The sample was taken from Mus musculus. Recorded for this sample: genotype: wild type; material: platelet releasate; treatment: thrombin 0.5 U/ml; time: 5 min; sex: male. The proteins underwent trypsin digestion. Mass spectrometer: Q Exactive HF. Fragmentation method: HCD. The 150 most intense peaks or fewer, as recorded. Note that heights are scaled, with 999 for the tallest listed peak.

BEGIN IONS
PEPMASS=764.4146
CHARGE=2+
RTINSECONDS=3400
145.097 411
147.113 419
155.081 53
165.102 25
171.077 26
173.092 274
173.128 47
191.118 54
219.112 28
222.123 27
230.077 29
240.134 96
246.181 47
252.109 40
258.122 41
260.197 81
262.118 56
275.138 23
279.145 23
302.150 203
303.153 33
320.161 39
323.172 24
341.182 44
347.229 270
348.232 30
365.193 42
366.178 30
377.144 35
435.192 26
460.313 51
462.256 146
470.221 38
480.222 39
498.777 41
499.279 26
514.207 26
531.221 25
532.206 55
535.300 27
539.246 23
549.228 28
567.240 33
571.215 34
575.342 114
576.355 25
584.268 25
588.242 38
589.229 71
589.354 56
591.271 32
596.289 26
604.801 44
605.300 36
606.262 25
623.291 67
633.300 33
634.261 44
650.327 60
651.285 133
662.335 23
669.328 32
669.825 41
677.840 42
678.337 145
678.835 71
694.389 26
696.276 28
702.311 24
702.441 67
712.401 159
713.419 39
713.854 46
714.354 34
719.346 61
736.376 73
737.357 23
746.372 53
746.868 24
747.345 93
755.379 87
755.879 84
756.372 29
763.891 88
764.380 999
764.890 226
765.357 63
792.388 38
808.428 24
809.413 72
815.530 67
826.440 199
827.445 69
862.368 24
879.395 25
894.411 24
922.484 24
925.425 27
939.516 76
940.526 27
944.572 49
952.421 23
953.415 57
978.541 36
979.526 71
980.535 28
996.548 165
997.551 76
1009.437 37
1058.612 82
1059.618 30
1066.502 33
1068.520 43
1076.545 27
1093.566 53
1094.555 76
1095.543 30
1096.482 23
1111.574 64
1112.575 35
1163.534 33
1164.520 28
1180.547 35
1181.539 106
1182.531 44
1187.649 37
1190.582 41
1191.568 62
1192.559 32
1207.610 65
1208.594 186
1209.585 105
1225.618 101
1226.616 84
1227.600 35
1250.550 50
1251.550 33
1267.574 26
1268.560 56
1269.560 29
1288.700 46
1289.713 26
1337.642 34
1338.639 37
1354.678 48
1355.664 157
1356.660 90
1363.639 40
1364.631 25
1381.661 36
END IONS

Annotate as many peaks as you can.
y1 at 147.113 | b2-H2O at 222.123 | b2 at 240.134 | y2 at 246.181 | b3-H2O at 323.172 | b3 at 341.182 | y3 at 347.229 | y3 isotope at 348.232 | y4 at 460.313 | b4 at 470.221 | b5-NH3 at 567.240 | b5 at 584.268 | y5 at 589.354 | b6-NH3 at 696.276 | y6 at 702.441 | y7 at 815.530 | y8 at 944.572 | y9 at 1058.612 | y9 isotope at 1059.618 | b9 at 1068.520 | y10 at 1187.649 | y11 at 1288.700 | y11 isotope at 1289.713

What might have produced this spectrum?
[-17.0265]-QKTENELLEITVK
Probability correct: 99%
Alternative assignments: -